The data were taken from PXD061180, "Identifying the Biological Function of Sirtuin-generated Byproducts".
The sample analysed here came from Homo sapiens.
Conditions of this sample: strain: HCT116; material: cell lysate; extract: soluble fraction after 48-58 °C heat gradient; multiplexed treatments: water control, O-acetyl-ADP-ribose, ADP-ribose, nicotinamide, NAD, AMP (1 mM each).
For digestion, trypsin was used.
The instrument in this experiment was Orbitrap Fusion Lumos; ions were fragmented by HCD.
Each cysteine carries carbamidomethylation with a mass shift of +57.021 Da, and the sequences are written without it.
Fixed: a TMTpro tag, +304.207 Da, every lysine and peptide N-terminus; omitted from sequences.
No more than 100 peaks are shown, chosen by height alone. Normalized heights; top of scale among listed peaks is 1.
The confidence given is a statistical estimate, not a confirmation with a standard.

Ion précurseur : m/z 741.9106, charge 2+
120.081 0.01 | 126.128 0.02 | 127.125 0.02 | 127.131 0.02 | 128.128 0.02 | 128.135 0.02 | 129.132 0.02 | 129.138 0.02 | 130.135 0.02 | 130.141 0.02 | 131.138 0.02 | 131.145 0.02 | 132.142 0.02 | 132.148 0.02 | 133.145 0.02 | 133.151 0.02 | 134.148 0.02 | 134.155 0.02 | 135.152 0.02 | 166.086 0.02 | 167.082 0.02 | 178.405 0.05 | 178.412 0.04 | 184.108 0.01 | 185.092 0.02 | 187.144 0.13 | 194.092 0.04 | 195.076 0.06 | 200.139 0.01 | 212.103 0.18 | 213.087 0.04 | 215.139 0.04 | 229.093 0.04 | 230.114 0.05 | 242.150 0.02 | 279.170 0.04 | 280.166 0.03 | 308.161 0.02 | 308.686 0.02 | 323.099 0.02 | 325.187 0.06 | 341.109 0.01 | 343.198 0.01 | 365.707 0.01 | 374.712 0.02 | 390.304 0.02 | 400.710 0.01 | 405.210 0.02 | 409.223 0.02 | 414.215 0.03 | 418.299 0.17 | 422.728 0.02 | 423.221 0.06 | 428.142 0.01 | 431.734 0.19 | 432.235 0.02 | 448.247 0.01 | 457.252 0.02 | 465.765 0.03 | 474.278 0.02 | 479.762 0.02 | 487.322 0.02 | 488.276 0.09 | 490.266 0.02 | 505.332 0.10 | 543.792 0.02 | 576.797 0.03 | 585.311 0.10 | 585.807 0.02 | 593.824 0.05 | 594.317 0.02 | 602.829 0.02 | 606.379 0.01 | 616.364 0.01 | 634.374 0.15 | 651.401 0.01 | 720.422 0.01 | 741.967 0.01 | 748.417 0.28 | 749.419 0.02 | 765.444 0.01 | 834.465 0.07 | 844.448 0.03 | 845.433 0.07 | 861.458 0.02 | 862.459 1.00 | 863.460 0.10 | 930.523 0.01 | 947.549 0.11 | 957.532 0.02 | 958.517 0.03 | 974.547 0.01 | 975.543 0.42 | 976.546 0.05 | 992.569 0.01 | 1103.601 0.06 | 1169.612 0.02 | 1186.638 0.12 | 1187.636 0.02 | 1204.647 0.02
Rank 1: LSENNIQTIF (99%)
Mods: only the fixed ones | Formula: C60[13C]7H108N14[15N]2O21 | Explained intensity: 73% | Bonds covered: 9 of 9 | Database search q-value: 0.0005 | From protein: Integrin beta-1 (ITGB1, P05556) | Protein's organism: Homo sapiens | Precursor neutral mass: 1481.807 Da | Peptide ends: one end was not made by the enzyme
Interpreted peaks: 120.081 is imm. F, 126.128 is reporter, 127.125 is reporter, 127.131 is reporter, 128.128 is reporter, 128.135 is reporter, 129.132 is reporter, 129.138 is reporter, 130.135 is reporter, 130.141 is reporter, 131.138 is reporter, 131.145 is reporter, 132.142 is reporter, 132.148 is reporter, 133.145 is reporter, 133.151 is reporter, 134.148 is reporter, 134.155 is reporter, 135.152 is reporter, 166.086 is y1, 187.144 is TI-CO internal, 212.103 is QT-H2O internal, 215.139 is TI internal, 229.093 is NN internal, 230.114 is QT internal, 242.150 is IQ internal, 279.170 is y2, 325.187 is IQT-H2O internal, 343.198 is IQT internal, 390.304 is a1, 418.299 is b1, 487.322 is b2-H2O, 490.266 is y4-H2O, 505.332 is b2, 606.379 is a3, 616.364 is b3-H2O, 634.374 is b3, 720.422 is a4, 748.417 is b4, 749.419 is b4 iso1, 834.465 is a5, 844.448 is b5-H2O, 845.433 is b5-NH3, 862.459 is b5, 863.460 is b5 iso1, 947.549 is a6, 957.532 is b6-H2O, 958.517 is b6-NH3, 975.543 is b6, 976.546 is b6 iso1, 1103.601 is b7, 1186.638 is b8-H2O, 1187.636 is b8-H2O iso1, 1204.647 is b8